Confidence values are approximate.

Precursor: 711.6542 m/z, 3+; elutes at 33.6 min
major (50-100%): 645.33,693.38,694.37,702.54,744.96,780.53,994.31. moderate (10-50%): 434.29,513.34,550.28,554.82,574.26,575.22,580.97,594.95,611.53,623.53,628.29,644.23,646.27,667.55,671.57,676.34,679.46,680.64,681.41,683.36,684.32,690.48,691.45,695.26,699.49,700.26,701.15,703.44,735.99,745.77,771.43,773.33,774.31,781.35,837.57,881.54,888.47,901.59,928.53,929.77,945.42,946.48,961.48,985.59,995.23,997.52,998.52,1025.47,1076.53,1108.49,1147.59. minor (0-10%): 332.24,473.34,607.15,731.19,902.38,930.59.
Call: GEPHVC[Carbamidomethyl]ITMYGDGAANQGQK [secure]
Chemical formula: C88H137N27O31S2 | Residues the ladder does not order: G1-M9, G13-A14, G18-Q19
Marked peaks: 332.24 y3 | 473.34 y10(2+) | 513.34 b9(2+) | 554.82 y11(2+) | 574.26 y5 | 575.22 y5 isotope | 594.95 b10(2+) | 623.53 b11(2+) | 628.29 y6-NH3 | 645.33 y6 | 646.27 y6 isotope | 680.64 b12(2+) | 700.26 b13-H2O(2+) | 735.99 b14-H2O(2+) | 744.96 b14(2+) | 771.43 b15-H2O(2+) | 773.33 y8 | 774.31 y8 isotope | 780.53 b15(2+) | 837.57 b16(2+) | 888.47 y9 | 901.59 b17(2+) | 945.42 y10 | 946.48 y10 isotope | 994.31 b19(2+) | 1025.47 b9 | 1108.49 y11

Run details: The sample under study is from Chlamydomonas reinhardtii. Sample details: run type: fraction series; material: whole cells; fraction: 50. The proteins had been digested by trypsin. MS2 fragmentation method: CID. MS2 resolution: low (0.5 m/z tolerance).